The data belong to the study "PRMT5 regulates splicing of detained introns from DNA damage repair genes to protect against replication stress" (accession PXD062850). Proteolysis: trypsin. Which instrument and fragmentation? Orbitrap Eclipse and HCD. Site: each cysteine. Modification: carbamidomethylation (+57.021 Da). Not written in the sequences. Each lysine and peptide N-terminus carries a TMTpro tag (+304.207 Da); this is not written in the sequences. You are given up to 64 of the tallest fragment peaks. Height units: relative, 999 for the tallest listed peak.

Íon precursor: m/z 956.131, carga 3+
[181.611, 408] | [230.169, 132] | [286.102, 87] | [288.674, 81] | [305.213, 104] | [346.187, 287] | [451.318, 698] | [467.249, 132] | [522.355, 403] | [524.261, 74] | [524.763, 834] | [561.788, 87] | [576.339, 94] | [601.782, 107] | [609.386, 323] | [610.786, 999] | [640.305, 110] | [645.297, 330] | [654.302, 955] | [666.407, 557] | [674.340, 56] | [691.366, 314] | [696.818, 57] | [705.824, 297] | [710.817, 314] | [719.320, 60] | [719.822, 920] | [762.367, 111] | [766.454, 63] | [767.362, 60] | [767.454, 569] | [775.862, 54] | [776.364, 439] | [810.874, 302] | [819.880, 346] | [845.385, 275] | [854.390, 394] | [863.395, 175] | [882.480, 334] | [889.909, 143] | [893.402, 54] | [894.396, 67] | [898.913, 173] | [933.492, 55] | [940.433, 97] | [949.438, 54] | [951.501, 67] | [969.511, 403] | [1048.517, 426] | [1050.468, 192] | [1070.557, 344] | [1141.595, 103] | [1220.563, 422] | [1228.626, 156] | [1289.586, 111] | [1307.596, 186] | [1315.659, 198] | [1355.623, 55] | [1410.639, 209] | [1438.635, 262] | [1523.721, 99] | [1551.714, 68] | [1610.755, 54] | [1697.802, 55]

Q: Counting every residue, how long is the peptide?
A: It contains 22 residues.

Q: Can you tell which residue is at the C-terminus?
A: Lysine [K].

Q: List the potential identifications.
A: RDDIEDGDSMISSATSDTGSAK - 99%

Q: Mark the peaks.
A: b2^2 288.674; tag ion 305.213; b3^2 346.187; y1 451.318; b5^2 467.249; y2 522.355; b6^2 524.763; b2 576.339; b8-H2O^2 601.782; y3 609.386; b8^2 610.786; b9-H2O^2 645.297; b9^2 654.302; y4 666.407; b3-NH3 674.340; b3 691.366; b10-H2O^2 710.817; b10^2 719.822; b11-H2O^2 767.362; y5 767.454; b11^2 776.364; b12-H2O^2 810.874; b12^2 819.880; b13-H2O^2 854.390; b13^2 863.395; y6 882.480; b14-H2O^2 889.909; b14^2 898.913; b5 933.492; b15-H2O^2 940.433; b15^2 949.438; y7-H2O 951.501; y7 969.511; b6 1048.517; b17^2 1050.468; y8 1070.557; y9 1141.595; b8 1220.563; y10 1228.626; b9-H2O 1289.586; b9 1307.596; y11 1315.659; a10 1410.639; b10 1438.635; a11 1523.721; b11 1551.714

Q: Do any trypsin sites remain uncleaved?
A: 1, on the C-terminal side of R1.